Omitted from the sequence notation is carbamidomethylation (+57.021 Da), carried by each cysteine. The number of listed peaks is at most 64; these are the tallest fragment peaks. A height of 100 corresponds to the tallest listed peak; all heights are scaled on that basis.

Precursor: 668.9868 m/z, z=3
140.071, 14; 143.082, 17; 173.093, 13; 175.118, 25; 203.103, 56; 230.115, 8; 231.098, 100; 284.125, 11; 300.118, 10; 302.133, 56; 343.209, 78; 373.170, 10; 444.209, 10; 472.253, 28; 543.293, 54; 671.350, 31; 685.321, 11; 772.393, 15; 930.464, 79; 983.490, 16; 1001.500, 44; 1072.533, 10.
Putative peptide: TEAAAATSETAAGTTQAEPAR (99%)
PTMs: none; Chemical formula: C80H133N25O35; Backbone bonds with an ion: 13 of 20; Protein match: Small ribosomal subunit protein uS5 (rpsE, A0A4Y4B1K9); Residues the ladder does not order: T1-E2, A6-T10, G13-T14, P19-A20
Marked peaks: {"b2": 231.10, "y9": 930.46, "y3": 343.21, "b3": 302.13, "a2": 203.10, "y5": 543.29, "y10": 1001.50, "y6": 671.35, "y4": 472.25, "y1": 175.12, "int(AA)": 143.08, "y10-H2O": 983.49, "y7": 772.39, "int(AT)": 173.09, "b8-H2O": 685.32, "b3-H2O": 284.13, "y11": 1072.53, "b4": 373.17, "b5": 444.21, "int(TQ)": 230.12}

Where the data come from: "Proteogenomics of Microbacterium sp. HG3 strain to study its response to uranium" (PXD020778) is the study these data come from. Organism: Microbacterium sp. Recorded for this sample: strain: HG3. Digestion of the proteins employed trypsin. For these measurements the instrument was Q Exactive HF.